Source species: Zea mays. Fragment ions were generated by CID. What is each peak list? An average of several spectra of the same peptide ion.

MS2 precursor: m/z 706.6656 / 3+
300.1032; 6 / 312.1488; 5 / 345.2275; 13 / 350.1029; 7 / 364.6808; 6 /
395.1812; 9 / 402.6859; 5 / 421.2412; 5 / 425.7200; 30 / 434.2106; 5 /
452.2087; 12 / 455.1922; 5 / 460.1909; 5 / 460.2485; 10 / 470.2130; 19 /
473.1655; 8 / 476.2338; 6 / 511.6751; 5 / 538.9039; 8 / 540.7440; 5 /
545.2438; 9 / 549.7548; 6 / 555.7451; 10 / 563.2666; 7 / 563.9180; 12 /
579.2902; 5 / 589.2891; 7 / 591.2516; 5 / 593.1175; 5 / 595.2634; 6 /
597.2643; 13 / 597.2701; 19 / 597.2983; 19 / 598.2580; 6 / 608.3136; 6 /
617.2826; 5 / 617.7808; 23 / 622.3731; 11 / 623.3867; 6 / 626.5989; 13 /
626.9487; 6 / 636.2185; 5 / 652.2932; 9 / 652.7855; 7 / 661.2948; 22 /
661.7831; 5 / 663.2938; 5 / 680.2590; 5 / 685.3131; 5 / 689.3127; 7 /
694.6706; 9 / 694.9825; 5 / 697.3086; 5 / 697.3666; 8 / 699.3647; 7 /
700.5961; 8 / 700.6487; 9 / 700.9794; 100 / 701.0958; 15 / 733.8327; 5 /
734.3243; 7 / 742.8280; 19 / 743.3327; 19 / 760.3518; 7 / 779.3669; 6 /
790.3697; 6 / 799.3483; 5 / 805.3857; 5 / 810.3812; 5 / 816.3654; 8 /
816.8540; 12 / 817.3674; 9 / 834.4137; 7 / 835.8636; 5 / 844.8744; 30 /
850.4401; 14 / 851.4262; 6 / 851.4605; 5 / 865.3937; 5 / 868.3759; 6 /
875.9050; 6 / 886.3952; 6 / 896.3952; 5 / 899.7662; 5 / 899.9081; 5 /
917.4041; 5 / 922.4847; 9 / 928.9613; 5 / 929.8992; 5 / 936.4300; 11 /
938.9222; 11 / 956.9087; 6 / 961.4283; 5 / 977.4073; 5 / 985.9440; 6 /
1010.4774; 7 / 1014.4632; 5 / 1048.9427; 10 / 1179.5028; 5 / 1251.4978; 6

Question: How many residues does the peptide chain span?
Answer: 19 amino acid residues.

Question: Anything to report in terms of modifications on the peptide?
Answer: Yes; carbamidomethylation on C11.

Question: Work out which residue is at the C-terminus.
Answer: R = arginine.

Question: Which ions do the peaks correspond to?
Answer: 345.2275 = y3 +AVR | 460.2485 = y4 +D | 597.2983 = y5 +H | 850.4401 = y8 +PGV | 425.7200 = y8 2+ | 1010.4774 = y9 +C(cam) | 617.7808 = y11 2+ +HS | 661.2948 = y12 2+ +S | 742.8280 = y13 2+ +Y | 816.3654 = y14 2+ +F | 844.8744 = y15 2+ +G | 597.2643 = y16 3+ +T | 938.9222 = y17 2+ +S | 579.2902 = y5-H2O | 540.7440 = y10-NH3 2+ | 652.2932 = y12-H2O 2+ | 652.7855 = y12-NH3 2+ | 733.8327 = y13-H2O 2+ | 734.3243 = y13-NH3 2+ | 835.8636 = y15-H2O 2+ | 886.3952 = y16-H2O 2+ | 929.8992 = y17-H2O 2+ | 312.1488 = b3-NH3 | 470.2130 = b5-NH3 | 617.2826 = b6-NH3 | 779.3669 = b7-H2O | 1251.4978 = b11-NH3 | 700.6487 = precursor-H2O 3+ | 700.9794 = precursor-NH3 3+ | 455.1922 = internal-GFYS | 743.3327 = y13 2+ isotope | 816.8540 = y14 2+ isotope | 817.3674 = y14 2+ 2nd isotope

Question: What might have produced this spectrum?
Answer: QLSTGFYSHSC(cam)PGVHDAVR
Match confidence: 0.99
Runners-up: nothing close